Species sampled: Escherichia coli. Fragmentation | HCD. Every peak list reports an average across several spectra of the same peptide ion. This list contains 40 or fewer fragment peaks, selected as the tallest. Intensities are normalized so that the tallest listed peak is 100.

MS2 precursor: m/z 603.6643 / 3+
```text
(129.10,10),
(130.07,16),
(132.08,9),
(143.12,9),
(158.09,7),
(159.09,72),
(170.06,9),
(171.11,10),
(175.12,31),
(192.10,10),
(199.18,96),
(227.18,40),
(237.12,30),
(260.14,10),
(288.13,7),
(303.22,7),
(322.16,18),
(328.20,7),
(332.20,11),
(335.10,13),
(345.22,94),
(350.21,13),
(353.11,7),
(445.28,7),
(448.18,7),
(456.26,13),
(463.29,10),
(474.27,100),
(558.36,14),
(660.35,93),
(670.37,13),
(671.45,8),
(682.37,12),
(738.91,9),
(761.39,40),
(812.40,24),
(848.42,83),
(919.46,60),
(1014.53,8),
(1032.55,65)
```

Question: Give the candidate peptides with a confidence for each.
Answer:
1. S[Phospho]RILVKLASTWEGIR: firm, 99%

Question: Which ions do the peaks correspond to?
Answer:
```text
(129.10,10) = none,
(130.07,16) = none,
(132.08,9) = none,
(143.12,9) = internal-GI-CO,
(158.09,7) = y1-NH3,
(159.09,72) = W immonium,
(170.06,9) = none,
(171.11,10) = internal-GI,
(175.12,31) = y1,
(192.10,10) = none,
(199.18,96) = internal-IL-CO,
(227.18,40) = internal-IL,
(237.12,30) = none,
(260.14,10) = internal-TW-CO,
(288.13,7) = internal-TW,
(303.22,7) = none,
(322.16,18) = y5-NH3(2+),
(328.20,7) = y3-NH3,
(332.20,11) = none,
(335.10,13) = none,
(345.22,94) = y3,
(350.21,13) = none,
(353.11,7) = none,
(445.28,7) = none,
(448.18,7) = none,
(456.26,13) = y4-H2O,
(463.29,10) = none,
(474.27,100) = y4,
(558.36,14) = none,
(660.35,93) = y5,
(670.37,13) = none,
(671.45,8) = none,
(682.37,12) = none,
(738.91,9) = none,
(761.39,40) = y6,
(812.40,24) = none,
(848.42,83) = y7,
(919.46,60) = y8,
(1014.53,8) = y9-H2O,
(1032.55,65) = y9
```

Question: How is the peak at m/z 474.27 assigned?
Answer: m/z 474.27 is labelled y4, which refers to the last 4 residues (EGIR), charge 1+.

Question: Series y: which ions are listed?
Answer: y1, y3, y4, y5, y6, y7, y8 and y9.